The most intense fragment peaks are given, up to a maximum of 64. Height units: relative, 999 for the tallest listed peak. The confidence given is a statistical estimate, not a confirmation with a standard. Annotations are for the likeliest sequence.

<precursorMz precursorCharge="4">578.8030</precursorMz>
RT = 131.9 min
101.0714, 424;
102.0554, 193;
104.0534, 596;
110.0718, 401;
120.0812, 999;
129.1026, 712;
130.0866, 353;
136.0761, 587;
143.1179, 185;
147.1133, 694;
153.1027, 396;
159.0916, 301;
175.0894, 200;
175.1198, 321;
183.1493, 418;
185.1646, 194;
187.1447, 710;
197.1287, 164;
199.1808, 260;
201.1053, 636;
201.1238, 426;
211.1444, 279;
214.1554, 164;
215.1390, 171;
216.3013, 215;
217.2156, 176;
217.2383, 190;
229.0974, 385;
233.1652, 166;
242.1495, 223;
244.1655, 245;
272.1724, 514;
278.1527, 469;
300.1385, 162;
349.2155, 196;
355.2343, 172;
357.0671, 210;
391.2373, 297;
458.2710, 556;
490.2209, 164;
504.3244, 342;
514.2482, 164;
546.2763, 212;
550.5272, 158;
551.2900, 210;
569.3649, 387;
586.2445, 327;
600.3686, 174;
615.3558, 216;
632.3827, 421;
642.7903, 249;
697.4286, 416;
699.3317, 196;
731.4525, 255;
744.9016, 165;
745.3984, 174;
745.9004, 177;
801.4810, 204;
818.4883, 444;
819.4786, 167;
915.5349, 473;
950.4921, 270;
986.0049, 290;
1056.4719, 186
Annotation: y1 (147.11), y2 (278.15), y3 (391.24), y4 (504.32), y5 (632.38), y6 (731.45), y7 (818.49), y8 (915.53), y8++ (458.27), y17++ (950.49), y18++ (986.00), y20++++ (550.53), b2 (211.14), b12++ (642.79), b13++ (699.33), y1-H2O (129.10), y1-NH3 (130.09), y5-NH3 (615.36), a2 (183.15), int(PMA) (300.14), int(QLL) (355.23), immonium Q (101.07), immonium E (102.06), immonium M (104.05), immonium H (110.07)
Best match: LPMASSMEHGKDLPSVQLLMK - 0.99
Calculated monoisotopic mass: 2311.1738 Da
Bonds covered: 13 of 20
Stretches of unproven order: S5-D12

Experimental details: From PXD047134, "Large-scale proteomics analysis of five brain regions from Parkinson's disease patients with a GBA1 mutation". Material from Homo sapiens was analysed. Non-targeted proteomics of post-mortem brain tissue from Parkinson's disease patients with a GBA1 mutation, idiopathic Parkinson's disease patients and matched controls. The study asks how protein levels and pathways differ between these groups across five brain regions. Protease used: trypsin. Fragment spectra were generated by HCD and measured on Q Exactive HF.